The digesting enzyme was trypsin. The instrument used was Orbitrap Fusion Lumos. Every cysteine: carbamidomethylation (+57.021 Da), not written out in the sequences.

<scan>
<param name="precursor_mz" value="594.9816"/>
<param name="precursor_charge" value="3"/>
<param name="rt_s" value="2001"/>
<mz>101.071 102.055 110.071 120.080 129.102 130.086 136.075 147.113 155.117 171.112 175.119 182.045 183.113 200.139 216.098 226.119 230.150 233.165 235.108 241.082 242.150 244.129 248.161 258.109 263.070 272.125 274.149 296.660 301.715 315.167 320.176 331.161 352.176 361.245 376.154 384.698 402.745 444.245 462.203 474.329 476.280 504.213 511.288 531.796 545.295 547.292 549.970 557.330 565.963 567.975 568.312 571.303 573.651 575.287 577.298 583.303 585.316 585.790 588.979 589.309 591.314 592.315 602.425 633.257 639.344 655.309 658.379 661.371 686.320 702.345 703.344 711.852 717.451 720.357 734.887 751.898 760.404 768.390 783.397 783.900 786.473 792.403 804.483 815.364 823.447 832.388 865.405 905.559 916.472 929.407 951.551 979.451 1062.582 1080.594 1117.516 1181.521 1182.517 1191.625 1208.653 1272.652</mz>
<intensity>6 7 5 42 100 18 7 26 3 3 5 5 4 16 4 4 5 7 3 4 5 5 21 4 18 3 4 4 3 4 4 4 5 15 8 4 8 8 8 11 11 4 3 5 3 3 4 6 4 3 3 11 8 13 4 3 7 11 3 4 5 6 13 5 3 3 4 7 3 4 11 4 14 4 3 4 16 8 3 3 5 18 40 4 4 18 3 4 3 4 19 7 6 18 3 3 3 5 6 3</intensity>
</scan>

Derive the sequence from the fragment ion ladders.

Precursor at m/z 594.9816 and 3+, hence neutral mass 1781.923 Da.

The y series goes from the C-terminus, and its starting value is water plus a proton (19.018):
y1 147.113: +128.095 = K
y2 248.161: +101.048 = T
y3 361.245: +113.084 = L/I
y4 474.329: +113.084 = L/I
y5 602.425: +128.096 = K
y6 717.451: +115.026 = D
y7 804.483: +87.032 = S
y8 951.551: +147.068 = F
y9 1080.594: +129.043 = E
y10 1208.653: +128.059 = Q
From the last y ion up to MH+: 574.28 = a gap of unknown composition

The b ions, taken from the N-terminus, build up from a proton (1.007):
b2 200.139: +199.132 = a gap, perhaps A + K
b3 315.167: +115.028 = D
b4 462.203: +147.036 = M(+15.99)
b5 575.287: +113.084 = L/I
b6 703.344: +128.057 = Q
b7 832.388: +129.044 = E
b8 979.451: +147.063 = F
b10 1181.521: +202.070 = a gap, perhaps A + M, or D + S

What the steps support is [199.132 Da]DM(ox)LQEFSDKLLTK; they leave the rest open. L = Leu or Ile.

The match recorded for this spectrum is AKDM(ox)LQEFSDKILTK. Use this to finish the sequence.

Gap 199.132 -> AK (199.132)
The whole peptide comes to 1781.923 Da, against 1781.923 measured.

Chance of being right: 99%
Interpreted peaks:
* 101.07 = immonium Q
* 102.06 = immonium E
* 120.08 = immonium F
* 129.10 = y1-H2O
* 130.09 = y1-NH3
* 147.11 = y1
* 183.11 = b2-NH3
* 200.14 = b2
* 230.15 = y2-H2O
* 235.11 = int(FS)
* 242.15 = int(LQ)
* 244.13 = int(KD)
* 248.16 = y2
* 258.11 = int(QE)
* 263.07 = int(DM(ox))
* 301.72 = y5++
* 315.17 = b3
* 331.16 = int(SDK)
* 352.18 = b6++
* 361.25 = y3
* 376.15 = int(DM(ox)L)
* 402.75 = y7++
* 444.25 = int(SDKI)
* 462.20 = b4
* 474.33 = y4
* 476.28 = y8++
* 504.21 = int(DM(ox)LQ)
* 511.29 = b5-CH4SO
* 531.80 = y9-H2O++
* 547.29 = a5
* 571.30 = y14+++
* 573.65 = p-CH4SO+++
* 575.29 = b5
* 588.98 = p-H2O+++
* 589.31 = p-NH3+++
* 602.43 = y5
* 639.34 = b6-CH4SO
* 655.31 = b11++
* 661.37 = y11++
* 686.32 = b6-NH3
* 703.34 = b6
* 711.85 = b12++
* 717.45 = y6
* 734.89 = y12++
* 760.40 = y13-CH4SO++
* 768.39 = b13++
* 783.40 = y13-H2O++
* 783.90 = y13-H2O++ isotope
* 786.47 = y7-H2O
* 792.40 = y13++
* 804.48 = y7
* 815.36 = b7-NH3
* 832.39 = b7
* 951.55 = y8
* 979.45 = b8
* 1062.58 = y9-H2O
* 1080.59 = y9
* 1117.52 = b10-CH4SO
* 1181.52 = b10
* 1182.52 = b10 isotope
* 1191.63 = y10-NH3
* 1208.65 = y10